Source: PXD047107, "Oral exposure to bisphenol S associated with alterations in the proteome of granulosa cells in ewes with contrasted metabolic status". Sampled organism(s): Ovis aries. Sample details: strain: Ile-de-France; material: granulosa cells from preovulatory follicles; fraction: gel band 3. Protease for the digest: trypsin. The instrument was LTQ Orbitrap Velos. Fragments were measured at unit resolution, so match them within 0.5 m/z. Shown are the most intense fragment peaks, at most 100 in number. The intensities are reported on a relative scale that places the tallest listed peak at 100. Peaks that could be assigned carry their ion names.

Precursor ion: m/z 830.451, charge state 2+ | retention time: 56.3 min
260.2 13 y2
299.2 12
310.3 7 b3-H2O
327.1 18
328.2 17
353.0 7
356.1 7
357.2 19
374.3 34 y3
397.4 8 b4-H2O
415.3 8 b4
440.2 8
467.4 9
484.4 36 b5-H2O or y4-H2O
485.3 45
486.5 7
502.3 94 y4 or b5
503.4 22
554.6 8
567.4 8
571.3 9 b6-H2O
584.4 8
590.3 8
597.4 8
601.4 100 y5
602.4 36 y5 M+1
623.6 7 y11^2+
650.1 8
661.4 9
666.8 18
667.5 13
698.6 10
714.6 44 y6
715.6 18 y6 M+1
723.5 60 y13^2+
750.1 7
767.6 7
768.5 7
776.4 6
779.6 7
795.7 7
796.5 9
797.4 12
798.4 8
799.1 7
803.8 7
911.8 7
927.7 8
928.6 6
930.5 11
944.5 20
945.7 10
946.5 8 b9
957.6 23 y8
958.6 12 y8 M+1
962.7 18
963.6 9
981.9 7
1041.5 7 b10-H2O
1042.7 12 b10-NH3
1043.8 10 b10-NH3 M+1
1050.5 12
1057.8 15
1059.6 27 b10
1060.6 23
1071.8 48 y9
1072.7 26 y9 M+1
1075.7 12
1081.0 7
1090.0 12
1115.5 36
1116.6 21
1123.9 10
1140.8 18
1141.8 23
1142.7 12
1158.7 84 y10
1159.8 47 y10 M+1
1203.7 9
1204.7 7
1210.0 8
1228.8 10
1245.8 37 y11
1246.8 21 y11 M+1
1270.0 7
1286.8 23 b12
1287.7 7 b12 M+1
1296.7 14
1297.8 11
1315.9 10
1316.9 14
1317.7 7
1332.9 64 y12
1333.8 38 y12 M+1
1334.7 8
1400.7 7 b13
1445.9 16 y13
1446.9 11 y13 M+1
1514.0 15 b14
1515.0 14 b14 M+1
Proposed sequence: TIISSSNENLVQNLK
Confidence in the match: 99%
Modified residues: none
Explained intensity: 58%
Cleavages seen: 11 of 14
Protein: Uncharacterized protein (LOC114117619, A0AC11D390)
Species: Ovis aries
Measured neutral mass: 1658.887 Da
Order not fixed by the main ion series: T1-I2, E8-N9, V11-Q12